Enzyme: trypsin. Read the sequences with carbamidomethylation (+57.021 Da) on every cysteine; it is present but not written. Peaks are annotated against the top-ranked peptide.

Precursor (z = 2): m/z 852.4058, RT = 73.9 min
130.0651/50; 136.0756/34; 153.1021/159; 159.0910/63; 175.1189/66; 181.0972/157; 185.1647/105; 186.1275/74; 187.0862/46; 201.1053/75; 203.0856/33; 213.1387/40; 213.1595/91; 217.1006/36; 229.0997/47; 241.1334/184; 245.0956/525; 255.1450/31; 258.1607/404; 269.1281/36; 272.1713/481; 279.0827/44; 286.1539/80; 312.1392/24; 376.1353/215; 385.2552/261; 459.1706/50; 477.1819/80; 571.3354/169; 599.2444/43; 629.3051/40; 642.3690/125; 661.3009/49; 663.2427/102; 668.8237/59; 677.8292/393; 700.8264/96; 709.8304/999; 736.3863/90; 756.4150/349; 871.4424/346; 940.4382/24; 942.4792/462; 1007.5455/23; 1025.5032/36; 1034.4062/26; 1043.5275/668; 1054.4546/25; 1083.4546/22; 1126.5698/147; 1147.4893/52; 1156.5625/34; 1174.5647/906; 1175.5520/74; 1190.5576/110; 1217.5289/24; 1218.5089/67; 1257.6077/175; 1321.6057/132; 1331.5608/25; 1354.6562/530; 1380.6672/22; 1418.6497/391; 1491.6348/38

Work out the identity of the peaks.
709.8304 is y12(2+), 1174.5647 is y10, 1043.5275 is y9, 1354.6562 is y12-CH4SO, 245.0956 is PM[Oxidation] internal, 272.1713 is y2, 942.4792 is y8, 258.1607 is a2, 677.8292 is y12-CH4SO(2+), 1418.6497 is y12, 756.4150 is y6, 871.4424 is y7, 385.2552 is y3, 376.1353 is PM[Oxidation]M internal, 1257.6077 is y11-CH4SO, 571.3354 is y4, 1321.6057 is y11, 642.3690 is y5, 663.2427 is PM[Oxidation]MTAD internal, 700.8264 is y12-H2O(2+), 477.1819 is PM[Oxidation]MT internal, 286.1539 is b2, 175.1189 is y1, 159.0910 is imm W, 661.3009 is y11(2+), 279.0827 is M[Oxidation]M internal, 629.3051 is y11-CH4SO(2+), 217.1006 is PM[Oxidation]-CO internal, 1025.5032 is y9-H2O, 1156.5625 is y10-H2O, 255.1450 is y2-NH3

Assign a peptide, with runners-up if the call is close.
1. WVPM[Oxidation]MTADNAWLPR - 95%

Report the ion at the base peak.
Peak at m/z 709.8304, assigned y12(2+): the last 12 residues (PMMTADNAWLPR), charge 2+.

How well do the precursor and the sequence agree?
Theoretical m/z 852.4053; mass error +0.6 ppm.

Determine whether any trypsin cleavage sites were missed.
The peptide contains none.